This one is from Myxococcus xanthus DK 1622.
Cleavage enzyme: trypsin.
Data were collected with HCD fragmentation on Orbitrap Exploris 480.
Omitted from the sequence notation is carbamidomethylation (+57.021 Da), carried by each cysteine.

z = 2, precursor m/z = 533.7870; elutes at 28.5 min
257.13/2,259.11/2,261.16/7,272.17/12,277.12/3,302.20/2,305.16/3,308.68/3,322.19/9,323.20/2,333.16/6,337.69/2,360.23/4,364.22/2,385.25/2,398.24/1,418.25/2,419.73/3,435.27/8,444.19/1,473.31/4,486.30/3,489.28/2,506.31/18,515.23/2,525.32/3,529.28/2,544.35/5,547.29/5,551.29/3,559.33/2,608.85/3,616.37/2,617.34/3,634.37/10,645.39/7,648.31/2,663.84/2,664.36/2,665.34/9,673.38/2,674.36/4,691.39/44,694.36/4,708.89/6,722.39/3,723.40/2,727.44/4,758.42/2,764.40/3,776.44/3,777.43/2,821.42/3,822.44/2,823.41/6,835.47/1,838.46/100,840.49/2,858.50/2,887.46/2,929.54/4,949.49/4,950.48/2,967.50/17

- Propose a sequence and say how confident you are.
  VEFGQALFR
Probability: 99%
Next best: none found

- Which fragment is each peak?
  - y_7, 838.46
- y_6, 691.39
- y_4, 506.31
- y_8, 967.50
- y_5, 634.37
- y_2, 322.19
- y_3, 435.27
- int FGQ, 333.16
- y_6-NH3, 674.36
- y_8-H2O, 949.49
- y_7-NH3, 821.42
- y_7++, 419.73
- int EF, 277.12
- y_2-NH3, 305.16
- y_5-NH3, 617.34
- y_4-NH3, 489.28
- y_8-NH3, 950.48
- int EF-H2O, 259.11
- y_6-NH3++, 337.69
- int GQA, 257.13
- y_3-NH3, 418.25

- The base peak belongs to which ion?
  The annotation at m/z 838.46 is y_7, which stands for the last 7 residues (FGQALFR), charge 1+.